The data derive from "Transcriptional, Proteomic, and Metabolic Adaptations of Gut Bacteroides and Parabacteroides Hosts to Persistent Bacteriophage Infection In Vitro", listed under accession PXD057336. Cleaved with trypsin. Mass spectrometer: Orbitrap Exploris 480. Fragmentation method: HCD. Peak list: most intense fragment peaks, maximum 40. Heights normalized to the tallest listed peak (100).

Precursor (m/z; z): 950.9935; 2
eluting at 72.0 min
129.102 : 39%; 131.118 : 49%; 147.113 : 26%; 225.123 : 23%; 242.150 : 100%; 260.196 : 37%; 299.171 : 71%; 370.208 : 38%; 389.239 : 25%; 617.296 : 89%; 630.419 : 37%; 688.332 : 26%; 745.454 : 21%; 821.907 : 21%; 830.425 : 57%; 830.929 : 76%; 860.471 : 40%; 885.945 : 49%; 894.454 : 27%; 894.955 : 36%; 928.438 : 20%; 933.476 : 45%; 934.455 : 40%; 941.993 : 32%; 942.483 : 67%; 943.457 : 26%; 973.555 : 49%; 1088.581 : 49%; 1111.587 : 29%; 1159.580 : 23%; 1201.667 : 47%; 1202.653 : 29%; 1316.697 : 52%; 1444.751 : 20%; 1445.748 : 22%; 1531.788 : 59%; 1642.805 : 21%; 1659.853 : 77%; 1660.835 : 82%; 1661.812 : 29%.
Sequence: IQGASQDLDIDDLKELK
Probability: 99%
Close rivals: none found
Modified residues: none; Mass error: -3.4 ppm; Matched intensity: 71%; Bonds covered: 14 of 16; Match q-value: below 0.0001; Observed mass: 1899.972 Da
Fragment matches:
129.102,y1-H2O
147.113,y1
225.123,b2-NH3
242.150,b2
260.196,y2
299.171,b3
370.208,b4
389.239,y3
630.419,y5
821.907,y15-NH3++
830.425,y15++
830.929,y15++ 13C
860.471,y7
885.945,y16-NH3++
894.454,y16++
894.955,y16++ 13C
928.438,b9
941.993,precursor-H2O++
942.483,precursor-NH3++
973.555,y8
1088.581,y9
1201.667,y10
1316.697,y11
1444.751,y12
1445.748,y12 13C
1531.788,y13
1642.805,y15-NH3
1659.853,y15